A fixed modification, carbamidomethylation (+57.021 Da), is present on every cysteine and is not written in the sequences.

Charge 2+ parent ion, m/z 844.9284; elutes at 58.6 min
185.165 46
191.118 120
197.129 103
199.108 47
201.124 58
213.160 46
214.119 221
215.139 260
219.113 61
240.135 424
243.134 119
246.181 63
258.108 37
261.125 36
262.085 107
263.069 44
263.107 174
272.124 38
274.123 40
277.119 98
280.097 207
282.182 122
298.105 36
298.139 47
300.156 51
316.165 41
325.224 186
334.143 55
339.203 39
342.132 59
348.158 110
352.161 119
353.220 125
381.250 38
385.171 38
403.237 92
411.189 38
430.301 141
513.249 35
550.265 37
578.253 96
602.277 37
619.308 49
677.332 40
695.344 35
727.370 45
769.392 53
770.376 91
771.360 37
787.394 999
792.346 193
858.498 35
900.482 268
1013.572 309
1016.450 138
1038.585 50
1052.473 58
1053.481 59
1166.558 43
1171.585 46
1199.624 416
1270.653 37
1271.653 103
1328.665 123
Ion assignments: 403.237 y3 +IDR, 619.308 y5 +SQ[Deamidated], 787.394 y7 +PA, 900.482 y8 +I, 1013.572 y9 +L, 1199.624 y11 +GE, 1328.665 y12 +E, 214.119 b3 +AAA, 602.277 y5-NH3, 769.392 y7-H2O, 770.376 y7-NH3, 771.360 b8-H2O, 282.182 internal IPA, 300.156 internal GEL, 334.143 internal FEG, 348.158 internal AFE, 385.171 internal PASQ[Deamidated]
Leading candidate: AAAFEGELIPASQ[Deamidated]IDR, probability 95%
Modifications: deamidation on Q13
Formula: C74H117N19O26
Calculated monoisotopic mass: 1687.8417 Da
Matched intensity: 43%
Cleavages seen: 8 of 15
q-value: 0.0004
Residues whose order the peaks leave open: G6-E7, P10-A11, S12-Q13, I14-R16

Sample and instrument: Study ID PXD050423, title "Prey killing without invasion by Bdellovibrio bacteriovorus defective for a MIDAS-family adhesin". Recorded for this sample: organism: Escherichia coli prey with Bdellovibrio bacteriovorus predator; strain: B. bacteriovorus HD100 Δbd0875 on E. coli S17-1; material: empty bdelloplasts enriched by Percoll gradient; genotype: predator deletion of bd0875 (MIDAS adhesin). The protease here was trypsin. Data were collected with HCD fragmentation on Q Exactive.